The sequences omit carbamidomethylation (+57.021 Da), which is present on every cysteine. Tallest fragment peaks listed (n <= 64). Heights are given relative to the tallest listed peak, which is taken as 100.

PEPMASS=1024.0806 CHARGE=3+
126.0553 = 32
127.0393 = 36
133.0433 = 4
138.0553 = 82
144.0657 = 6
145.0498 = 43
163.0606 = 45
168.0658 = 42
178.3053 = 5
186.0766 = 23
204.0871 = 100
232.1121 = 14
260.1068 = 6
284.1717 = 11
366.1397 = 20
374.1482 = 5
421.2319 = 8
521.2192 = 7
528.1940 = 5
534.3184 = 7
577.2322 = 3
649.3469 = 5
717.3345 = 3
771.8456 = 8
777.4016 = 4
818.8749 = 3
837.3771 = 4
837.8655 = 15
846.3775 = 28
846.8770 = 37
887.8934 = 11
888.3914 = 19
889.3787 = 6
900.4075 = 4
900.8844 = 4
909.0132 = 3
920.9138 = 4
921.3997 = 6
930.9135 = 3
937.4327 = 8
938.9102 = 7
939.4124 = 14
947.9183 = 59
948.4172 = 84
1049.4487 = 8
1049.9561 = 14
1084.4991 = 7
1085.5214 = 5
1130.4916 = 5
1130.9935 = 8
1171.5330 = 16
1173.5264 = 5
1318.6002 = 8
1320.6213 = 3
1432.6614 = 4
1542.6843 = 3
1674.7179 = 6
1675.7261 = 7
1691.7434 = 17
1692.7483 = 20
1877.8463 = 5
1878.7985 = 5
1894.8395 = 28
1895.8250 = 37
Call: CVN[Glycan:HexNAc2Hex6]FSFCQDLHHK 90%
PTMs: an N-glycan of composition HexNAc2Hex6 on N3 | Explained intensity: 66% | Cleavages seen: 10 of 12 | Taxon: Homo sapiens
Peak labels:
ion	m/z
a1	133.0433
HexNAc fragment oxonium	138.0553
HexNAc fragment oxonium	144.0657
HexNAc-2H2O oxonium	168.0658
HexNAc-H2O oxonium	186.0766
HexNAc oxonium	204.0871
a2	232.1121
b2	260.1068
y2	284.1717
HexHexNAc oxonium	366.1397
b3	374.1482
y3	421.2319
b4	521.2192
Hex2HexNAc oxonium	528.1940
y4	534.3184
y5	649.3469
y6	777.4016
Y0^2+	846.3775
Y0^2+ M+1	846.8770
y7	937.4327
Y1^2+	947.9183
Y1^2+ M+1	948.4172
Y2^2+	1049.4487
Y2^2+ M+1	1049.9561
y8	1084.4991
Y3^2+	1130.4916
Y3^2+ M+1	1130.9935
y9	1171.5330
y10	1318.6002
Y0	1691.7434
Y0 M+1	1692.7483
Y1	1894.8395

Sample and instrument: Sample from Homo sapiens. Experimental condition: strain: HepG2; material: cells; genotype: ectopic expression of FLAG-tagged insulin receptor; extract: anti-FLAG immunoprecipitation of insulin receptor, on-bead trypsin digest. Peptides were generated by digestion with trypsin. MS/MS on Orbitrap Fusion Lumos, fragmentation by HCD.